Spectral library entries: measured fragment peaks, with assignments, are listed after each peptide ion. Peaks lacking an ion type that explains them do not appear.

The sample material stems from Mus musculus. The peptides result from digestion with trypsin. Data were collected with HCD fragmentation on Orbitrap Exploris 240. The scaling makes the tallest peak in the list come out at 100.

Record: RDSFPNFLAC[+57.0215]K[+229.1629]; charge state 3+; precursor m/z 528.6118
120.081 (I=100) [imm. F]
212.103 (I=5) [internal PN]
230.170 (I=27) [cleaved tag]
376.275 (I=28) [y1+]
506.235 (I=16) [b4+]
536.306 (I=18) [y2+]
607.343 (I=27) [y3+]
717.331 (I=29) [b6+]
836.404 (I=19) [a7+]
864.399 (I=12) [b7+]
Confidence in the match: 0.99

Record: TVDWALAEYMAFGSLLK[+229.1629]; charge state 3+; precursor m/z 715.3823
120.081 (I=77) [imm. F]
136.076 (I=30) [imm. Y]
159.092 (I=16) [imm. W]
173.128 (I=54) [a2+]
191.118 (I=7) [internal AF-CO]
201.087 (I=9) [internal AE]
201.123 (I=15) [b2+]
205.097 (I=6) [internal FG]
219.113 (I=7) [internal AF]
230.170 (I=31) [cleaved tag]
258.124 (I=7) [internal WA]
274.118 (I=13) [internal DW-CO]
302.113 (I=11) [internal DW]
316.150 (I=11) [b3+]
364.150 (I=5) [internal AEY]
373.151 (I=11) [internal DWA]
376.276 (I=84) [y1+]
486.236 (I=6) [internal DWAL]
489.359 (I=100) [y2+]
555.255 (I=8) [b5-H2O+]
573.265 (I=6) [b5+]
602.444 (I=23) [y3+]
668.340 (I=8) [b6-H2O+]
689.475 (I=21) [y4+]
728.488 (I=8) [y5-H2O+]
739.378 (I=5) [b7-H2O+]
746.497 (I=43) [y5+]
868.417 (I=5) [b8-H2O+]
886.430 (I=8) [b8+]
893.565 (I=18) [y6+]
946.594 (I=5) [y7-H2O+]
964.602 (I=13) [y7+]
1031.484 (I=6) [b9-H2O+]
Confidence in the match: 0.99